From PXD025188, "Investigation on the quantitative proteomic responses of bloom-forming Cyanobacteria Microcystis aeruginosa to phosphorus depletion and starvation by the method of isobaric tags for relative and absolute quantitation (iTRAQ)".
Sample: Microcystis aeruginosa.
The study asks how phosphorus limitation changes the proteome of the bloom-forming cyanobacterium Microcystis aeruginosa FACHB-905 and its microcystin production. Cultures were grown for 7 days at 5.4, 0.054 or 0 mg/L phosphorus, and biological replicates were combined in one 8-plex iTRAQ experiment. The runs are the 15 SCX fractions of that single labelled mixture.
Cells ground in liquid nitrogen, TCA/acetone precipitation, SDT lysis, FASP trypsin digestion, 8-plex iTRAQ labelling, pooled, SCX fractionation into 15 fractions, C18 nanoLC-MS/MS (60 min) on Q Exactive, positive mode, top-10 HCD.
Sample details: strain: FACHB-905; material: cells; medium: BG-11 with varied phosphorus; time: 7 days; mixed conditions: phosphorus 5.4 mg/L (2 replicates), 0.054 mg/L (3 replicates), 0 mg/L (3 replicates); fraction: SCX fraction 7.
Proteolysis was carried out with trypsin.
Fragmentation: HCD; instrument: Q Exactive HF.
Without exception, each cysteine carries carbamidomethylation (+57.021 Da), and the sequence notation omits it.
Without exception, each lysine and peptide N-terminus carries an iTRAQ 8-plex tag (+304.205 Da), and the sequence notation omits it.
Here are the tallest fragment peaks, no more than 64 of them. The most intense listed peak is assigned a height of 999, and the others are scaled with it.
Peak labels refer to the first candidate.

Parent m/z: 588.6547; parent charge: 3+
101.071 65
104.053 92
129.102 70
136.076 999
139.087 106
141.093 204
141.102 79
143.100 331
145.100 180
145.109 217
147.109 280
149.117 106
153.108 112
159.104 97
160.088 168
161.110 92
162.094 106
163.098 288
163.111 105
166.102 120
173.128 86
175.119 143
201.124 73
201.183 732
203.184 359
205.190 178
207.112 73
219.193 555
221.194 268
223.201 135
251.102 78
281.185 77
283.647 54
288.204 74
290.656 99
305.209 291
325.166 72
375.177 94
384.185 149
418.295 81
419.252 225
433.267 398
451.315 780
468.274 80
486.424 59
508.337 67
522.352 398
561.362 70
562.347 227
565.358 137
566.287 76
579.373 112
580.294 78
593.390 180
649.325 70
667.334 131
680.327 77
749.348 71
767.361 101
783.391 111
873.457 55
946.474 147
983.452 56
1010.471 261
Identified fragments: 101.071 (imm Q) | 104.053 (imm M) | 305.209 (cleaved tag) | 419.252 (b1) | 451.315 (y1) | 561.362 (y2-H2O) | 562.347 (y2-NH3) | 566.287 (b2) | 579.373 (y2) | 680.327 (b3) | 749.348 (b4-H2O) | 767.361 (b4) | 983.452 (b6-H2O)
Proposed peptides:
1. NM(ox)NSFSAIQK | secure
Molecular formula: C62[13C]14H126N20[15N]2O23S
Explained intensity: 20%
Taxon: Microcystis aeruginosa
Neutral mass: 1762.942 Da
Order not fixed by the main ion series: F5-I8